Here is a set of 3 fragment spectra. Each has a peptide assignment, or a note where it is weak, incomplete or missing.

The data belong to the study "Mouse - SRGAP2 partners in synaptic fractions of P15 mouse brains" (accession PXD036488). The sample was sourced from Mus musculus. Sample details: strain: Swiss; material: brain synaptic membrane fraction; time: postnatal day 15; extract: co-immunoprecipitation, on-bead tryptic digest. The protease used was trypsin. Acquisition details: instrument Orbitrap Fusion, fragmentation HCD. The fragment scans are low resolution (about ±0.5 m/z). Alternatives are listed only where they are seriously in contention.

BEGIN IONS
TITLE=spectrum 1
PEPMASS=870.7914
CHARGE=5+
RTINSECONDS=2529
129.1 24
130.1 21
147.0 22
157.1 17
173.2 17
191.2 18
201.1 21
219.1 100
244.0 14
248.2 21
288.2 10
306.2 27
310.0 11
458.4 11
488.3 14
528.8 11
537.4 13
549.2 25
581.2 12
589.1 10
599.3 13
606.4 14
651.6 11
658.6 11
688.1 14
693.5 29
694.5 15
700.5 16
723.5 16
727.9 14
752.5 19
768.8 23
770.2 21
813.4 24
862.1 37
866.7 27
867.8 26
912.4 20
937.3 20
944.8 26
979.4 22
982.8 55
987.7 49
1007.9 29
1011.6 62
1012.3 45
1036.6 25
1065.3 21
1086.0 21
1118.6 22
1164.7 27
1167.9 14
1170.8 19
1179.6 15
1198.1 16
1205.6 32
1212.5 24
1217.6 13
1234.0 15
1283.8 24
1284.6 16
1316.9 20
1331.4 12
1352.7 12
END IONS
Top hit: M[+15.9949]ASPPPSGPPSAAHTPFHQ[+0.9840]SPVEEKSEPQDFQEDSWGDTK [35%]; alternatively M[+15.9949]ASPPPSGPPSAAHTPFHQSPVEEKSEPQDFQEDSWGDTK as its M+1 isotope [25%]; alternatively M[+15.9949]ASPPPSGPPSAAHTPFHQSPVEEKSEPQ[+0.9840]DFQEDSWGDTK [20%]
Matched peaks for the first candidate: y1 (147.0); y2 (248.2); y5 (606.4); y6 (693.5); y8 (937.3); y9 (1065.3); y10 (1212.5); y23^2+ (1352.7); y36^3+ (1316.9); b2 (219.1); b3 (306.2); b13 (1164.7); b14^2+ (651.6); y1-H2O (129.1); b2-H2O (201.1); b3-H2O (288.2); a2 (191.2); y6 iso1 (694.5)

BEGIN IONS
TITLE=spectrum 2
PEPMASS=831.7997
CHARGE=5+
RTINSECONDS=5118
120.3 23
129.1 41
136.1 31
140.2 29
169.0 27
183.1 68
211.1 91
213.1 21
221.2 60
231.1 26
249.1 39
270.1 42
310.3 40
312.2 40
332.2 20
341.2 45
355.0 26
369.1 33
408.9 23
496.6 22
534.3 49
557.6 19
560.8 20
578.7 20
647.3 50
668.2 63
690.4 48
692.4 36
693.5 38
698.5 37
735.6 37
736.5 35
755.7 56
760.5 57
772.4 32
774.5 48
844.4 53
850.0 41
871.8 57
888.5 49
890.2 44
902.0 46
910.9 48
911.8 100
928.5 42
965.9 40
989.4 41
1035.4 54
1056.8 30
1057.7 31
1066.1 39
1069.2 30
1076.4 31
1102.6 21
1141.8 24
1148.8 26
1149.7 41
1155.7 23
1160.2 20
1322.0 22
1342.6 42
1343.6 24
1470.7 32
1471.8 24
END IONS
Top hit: NHEEEMKDLRNVSTGDVNVEMNAAPGVDLTQLLNNMR as its M+1 isotope [80%]; alternatively NHEEEMKDLRNVSTGDVN[+0.9840]VEMNAAPGVDLTQLLNNMR [5%]
Matched peaks for the first candidate: y4 (534.3); y5 (647.3); y6 (760.5); y7 (888.5); y8 (989.4); y9 (1102.6); y13 (1470.7); b16^2+ (928.5); b18^2+ (1035.4); b20^2+ (1148.8); b24^2+ (1342.6); y13 iso1 (1471.8)

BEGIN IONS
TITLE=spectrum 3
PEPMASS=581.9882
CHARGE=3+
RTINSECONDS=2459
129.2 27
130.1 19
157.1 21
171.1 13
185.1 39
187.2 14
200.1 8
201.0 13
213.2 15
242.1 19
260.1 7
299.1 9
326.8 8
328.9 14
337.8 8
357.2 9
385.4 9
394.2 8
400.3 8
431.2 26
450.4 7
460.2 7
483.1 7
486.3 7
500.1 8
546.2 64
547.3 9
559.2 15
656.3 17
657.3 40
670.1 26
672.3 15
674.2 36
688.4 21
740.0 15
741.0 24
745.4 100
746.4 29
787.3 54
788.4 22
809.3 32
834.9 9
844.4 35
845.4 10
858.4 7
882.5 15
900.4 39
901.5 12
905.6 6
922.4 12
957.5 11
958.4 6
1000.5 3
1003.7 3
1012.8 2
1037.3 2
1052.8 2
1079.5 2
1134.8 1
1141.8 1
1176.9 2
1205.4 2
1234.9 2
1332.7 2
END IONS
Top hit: DIKETTVLVAQN[+0.9840]GNIK [98%]
Modifications: deamidation on N12
Calculated monoisotopic mass: 1742.9414 Da
Bond coverage: 10 of 15
Residues the ladder does not order: D1-K3, G13-N14, I15-K16
Matched peaks: y2 (260.1); y4 (431.2); y5 (546.2); y6 (674.2); y6^2+ (337.8); y7 (745.4); y8 (844.4); y9 (957.5); b3 (357.2); b4 (486.3); b6 (688.4); b7 (787.3); b7^2+ (394.2); b8 (900.4); b12^2+ (657.3); y2-H2O (242.1); y6-H2O (656.3); b8-H2O (882.5); a2 (201.0); a5 (559.2); b9^2+ or y14-H2O^3+ (500.1); y5 iso1 (547.3); y7 iso1 (746.4); b7 iso1 (788.4); y8 iso1 (845.4); b8 iso1 (901.5); y9 iso1 (958.4)